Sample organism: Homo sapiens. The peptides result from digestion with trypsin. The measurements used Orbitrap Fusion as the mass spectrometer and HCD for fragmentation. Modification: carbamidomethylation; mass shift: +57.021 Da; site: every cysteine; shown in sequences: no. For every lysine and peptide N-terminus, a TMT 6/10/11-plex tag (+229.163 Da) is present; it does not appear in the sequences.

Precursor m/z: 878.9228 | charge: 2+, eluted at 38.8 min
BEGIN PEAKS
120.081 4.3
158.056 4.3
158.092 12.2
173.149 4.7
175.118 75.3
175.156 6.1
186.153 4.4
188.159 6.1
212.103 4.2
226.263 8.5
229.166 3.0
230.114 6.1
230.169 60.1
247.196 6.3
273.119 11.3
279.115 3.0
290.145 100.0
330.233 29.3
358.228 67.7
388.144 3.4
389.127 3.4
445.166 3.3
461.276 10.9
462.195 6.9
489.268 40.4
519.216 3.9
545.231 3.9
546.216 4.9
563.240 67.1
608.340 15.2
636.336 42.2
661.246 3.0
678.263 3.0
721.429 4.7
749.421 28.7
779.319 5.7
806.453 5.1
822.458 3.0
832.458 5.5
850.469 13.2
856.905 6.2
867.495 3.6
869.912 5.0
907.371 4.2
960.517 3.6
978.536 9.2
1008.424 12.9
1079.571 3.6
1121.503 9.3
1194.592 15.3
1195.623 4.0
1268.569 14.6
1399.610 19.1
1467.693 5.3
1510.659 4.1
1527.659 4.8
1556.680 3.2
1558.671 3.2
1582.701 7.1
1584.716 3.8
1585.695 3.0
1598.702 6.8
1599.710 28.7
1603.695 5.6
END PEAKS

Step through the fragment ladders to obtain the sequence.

With a charge of 2+, the precursor at m/z 878.9228 amounts to 1755.831 Da as a neutral molecule.

y series | from C-terminus | start H2O + H+ (19.018):
y1 175.118: +156.100 = R
y2 290.145: +115.027 = D
y4 462.195: +172.050 = possibly D + G (order not shown)
y5 563.240: +101.045 = T
y6 678.263: +115.023 = D
y7 779.319: +101.056 = T
y8 907.371: +128.052 = Q
y9 1008.424: +101.053 = T
y10 1121.503: +113.079 = L/I
y11 1268.569: +147.066 = F
y12 1399.610: +131.041 = M
What is left from the last y ion to MH+: 357.23 = Q with the terminal +229.16

b ladder (N-terminus first), start = proton (1.007):
b1 358.228: +357.221 = Q with the terminal +229.16
b2 489.268: +131.040 = M
b3 636.336: +147.068 = F
b4 749.421: +113.085 = L/I
b5 850.469: +101.048 = T
b7 1079.571: +229.102 = possibly Q + T (order not shown)
b8 1194.592: +115.021 = D
b 1467.693: +273.101 = possibly C(+57.02) + L/I, or S + W (order not shown)
Remainder from the last b ion to MH+ minus water: 271.13 = possibly D + R (order not shown)

Together the steps give QMFLTQTDT<172.050>DR, with each open stretch written as its mass. L is written for L/I.

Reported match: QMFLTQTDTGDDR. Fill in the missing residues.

172.050: GD, 172.048 by calculation
The whole peptide comes to 1755.830 Da, against 1755.831 measured.

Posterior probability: 0.99
Fragment assignments:
120.081  immonium F
158.092  y1-NH3
175.118  y1
212.103  int TQ-H2O
230.114  int TQ
230.169  whole tag
273.119  y2-NH3
279.115  int MF
290.145  y2
330.233  a1
358.228  b1
388.144  y3-NH3
389.127  int DTGD
445.166  y4-NH3
461.276  a2
462.195  y4
489.268  b2
545.231  y5-H2O
546.216  y5-NH3
563.240  y5
608.340  a3
636.336  b3
661.246  y6-NH3
678.263  y6
721.429  a4
749.421  b4
779.319  y7
832.458  b5-H2O
850.469  b5
869.912  p-H2O²⁺
907.371  y8
960.517  b6-H2O
1008.424  y9
1079.571  b7
1121.503  y10
1194.592  b8
1268.569  y11
1399.610  y12
1467.693  b11